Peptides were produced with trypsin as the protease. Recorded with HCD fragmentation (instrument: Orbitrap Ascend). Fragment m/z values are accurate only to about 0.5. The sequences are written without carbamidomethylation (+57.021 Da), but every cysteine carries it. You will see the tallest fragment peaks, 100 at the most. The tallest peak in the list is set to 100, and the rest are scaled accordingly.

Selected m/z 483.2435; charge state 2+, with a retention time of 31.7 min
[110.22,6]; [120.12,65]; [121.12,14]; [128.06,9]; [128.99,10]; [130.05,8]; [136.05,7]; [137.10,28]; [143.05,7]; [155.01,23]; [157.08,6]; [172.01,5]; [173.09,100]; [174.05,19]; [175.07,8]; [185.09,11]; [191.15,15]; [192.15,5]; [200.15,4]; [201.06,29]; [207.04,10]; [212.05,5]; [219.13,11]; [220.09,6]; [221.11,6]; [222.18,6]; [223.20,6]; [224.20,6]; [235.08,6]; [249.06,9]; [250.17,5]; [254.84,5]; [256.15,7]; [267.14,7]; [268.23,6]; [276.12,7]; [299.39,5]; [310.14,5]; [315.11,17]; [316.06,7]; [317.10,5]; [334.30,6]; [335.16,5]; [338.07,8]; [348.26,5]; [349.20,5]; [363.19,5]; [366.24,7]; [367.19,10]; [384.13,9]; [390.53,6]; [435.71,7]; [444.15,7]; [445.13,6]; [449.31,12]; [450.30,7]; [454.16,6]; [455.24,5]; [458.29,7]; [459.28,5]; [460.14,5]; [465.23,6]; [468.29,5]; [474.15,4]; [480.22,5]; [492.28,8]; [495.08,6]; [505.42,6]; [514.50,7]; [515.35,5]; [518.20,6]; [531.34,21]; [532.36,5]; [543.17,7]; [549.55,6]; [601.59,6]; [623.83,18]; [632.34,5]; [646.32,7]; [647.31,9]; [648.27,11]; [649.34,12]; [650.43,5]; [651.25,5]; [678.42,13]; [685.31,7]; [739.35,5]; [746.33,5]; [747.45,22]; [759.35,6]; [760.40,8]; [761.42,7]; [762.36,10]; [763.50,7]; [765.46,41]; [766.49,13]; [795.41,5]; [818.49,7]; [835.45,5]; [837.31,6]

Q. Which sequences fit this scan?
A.
1. AESFFQTK[Label:13C(6)15N(2)] (99%)

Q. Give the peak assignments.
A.
120.12: imm(F)
137.10: y1-H2O
155.01: y1
173.09: a2
201.06: b2
256.15: y2
366.24: y3-H2O
367.19: y3-NH3
384.13: y3
531.34: y4
532.36: y4 isotope
678.42: y5
747.45: y6-H2O
765.46: y6
766.49: y6 isotope